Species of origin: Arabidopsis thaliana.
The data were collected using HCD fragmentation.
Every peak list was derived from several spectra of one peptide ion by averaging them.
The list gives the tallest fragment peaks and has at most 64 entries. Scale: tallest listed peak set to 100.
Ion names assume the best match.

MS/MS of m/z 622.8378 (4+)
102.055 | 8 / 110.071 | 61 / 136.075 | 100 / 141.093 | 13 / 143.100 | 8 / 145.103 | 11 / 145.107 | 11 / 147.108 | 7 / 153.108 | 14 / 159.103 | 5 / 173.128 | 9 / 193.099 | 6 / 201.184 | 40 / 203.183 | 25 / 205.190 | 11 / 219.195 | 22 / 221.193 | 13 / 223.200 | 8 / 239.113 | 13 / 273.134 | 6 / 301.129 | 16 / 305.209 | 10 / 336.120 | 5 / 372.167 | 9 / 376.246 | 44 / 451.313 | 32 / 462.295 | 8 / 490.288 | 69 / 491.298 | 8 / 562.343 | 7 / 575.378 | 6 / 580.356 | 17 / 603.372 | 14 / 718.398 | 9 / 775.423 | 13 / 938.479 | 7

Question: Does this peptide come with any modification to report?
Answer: Yes. On the peptide: an iTRAQ 8-plex tag on the N-terminus, deamidation on N4 and an iTRAQ 8-plex tag on K17.

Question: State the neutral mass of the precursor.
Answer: 2487.322 Da, i.e. (m/z − 1.00728) × 4.

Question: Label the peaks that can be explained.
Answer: 451.313 (y1); 580.356 (y2); 376.246 (b1); 490.288 (b2); 603.372 (b3); 718.398 (b4); 775.423 (b5); 938.479 (b6); 562.343 (y2-H2O); 462.295 (a2); 575.378 (a3); 239.113 (HT internal); 273.134 (YH-CO internal); 301.129 (YH internal); 336.120 (N[+0.9840]GY internal); 372.167 (AYH internal); 102.055 (imm. E); 110.071 (imm. H); 136.075 (imm. Y); 305.209 (cleaved tag); 491.298 (b2 iso1)

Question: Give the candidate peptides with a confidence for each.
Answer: [+304.2054]-ANLN[+0.9840]GYLAYHTGQSLEK[+304.2054]
ID confidence: near certain

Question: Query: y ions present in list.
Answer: y1 and y2.

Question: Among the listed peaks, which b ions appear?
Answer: b1, b2, b3, b4, b5 and b6.

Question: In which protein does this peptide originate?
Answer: ATP-dependent Clp protease proteolytic subunit 5, chloroplastic (CLPP5, Q9S834), residues 243 to 259.